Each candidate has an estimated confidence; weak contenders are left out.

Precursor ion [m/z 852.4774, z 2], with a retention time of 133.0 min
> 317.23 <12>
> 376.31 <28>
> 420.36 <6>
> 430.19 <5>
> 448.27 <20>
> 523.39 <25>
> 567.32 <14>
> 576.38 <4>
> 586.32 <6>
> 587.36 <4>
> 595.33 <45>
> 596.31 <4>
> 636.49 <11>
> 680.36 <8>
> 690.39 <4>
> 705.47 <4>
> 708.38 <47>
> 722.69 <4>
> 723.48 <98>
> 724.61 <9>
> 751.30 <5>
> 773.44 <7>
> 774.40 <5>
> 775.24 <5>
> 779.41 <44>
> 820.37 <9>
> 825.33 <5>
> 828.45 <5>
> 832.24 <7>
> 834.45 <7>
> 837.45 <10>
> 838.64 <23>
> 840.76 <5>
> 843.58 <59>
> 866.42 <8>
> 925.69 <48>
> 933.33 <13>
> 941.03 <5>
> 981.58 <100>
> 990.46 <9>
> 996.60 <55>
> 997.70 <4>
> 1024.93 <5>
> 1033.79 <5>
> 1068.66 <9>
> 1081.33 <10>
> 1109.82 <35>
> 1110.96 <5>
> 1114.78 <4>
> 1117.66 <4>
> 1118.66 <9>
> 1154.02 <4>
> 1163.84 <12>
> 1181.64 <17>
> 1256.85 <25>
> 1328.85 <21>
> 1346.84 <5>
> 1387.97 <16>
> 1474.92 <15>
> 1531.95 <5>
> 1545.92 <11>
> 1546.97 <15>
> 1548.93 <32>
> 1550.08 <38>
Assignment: (+229.16)-SMFLASDSLFK(+229.16)
Confidence: secure
Modifications: a TMT 6/10/11-plex tag on the N-terminus and a TMT 6/10/11-plex tag on K11; Matched intensity: 74%; Backbone bonds with an ion: 10 of 10; From protein: 60S ribosomal protein L10a (PAPYR_5675, A0ABQ8UKK6); Precursor neutral mass: 1702.940 Da; Termini: one end was not made by the enzyme; Order not shown by the fragments: none
Marked peaks: b7 (981.58) | y4 (723.48) | p-H2O++ (843.58) | y7 (996.60) | y6 (925.69) | b4 (708.38) | b3 (595.33) | b5 (779.41) | y8 (1109.82) | y1 (376.31) | y2 (523.39) | y9 (1256.85) | y5 (838.64) | b10 (1328.85) | b2 (448.27) | b9 (1181.64) | y10 (1387.97) | a3 (567.32) | b1 (317.23) | y3 (636.49) | b8 (1068.66) | y4 isotope (724.61) | b6 (866.42) | a4 (680.36) | a2 (420.36) | y8 isotope (1110.96) | b2-H2O (430.19) | y4-H2O (705.47) | b4-H2O (690.39) | y7 isotope (997.70) | b3 isotope (596.31)

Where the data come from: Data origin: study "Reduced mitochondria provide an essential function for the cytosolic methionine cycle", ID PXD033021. The material is from Paratrimastix pyriformis. Sample details: material: cells; tmt channels: differential centrifugation subcellular fractions (LOPIT). Protein digestion was performed with trypsin. The mass spectrometer used was Orbitrap Fusion, with CID as the fragmentation method. Fragments were measured at unit resolution, so match them within 0.5 m/z.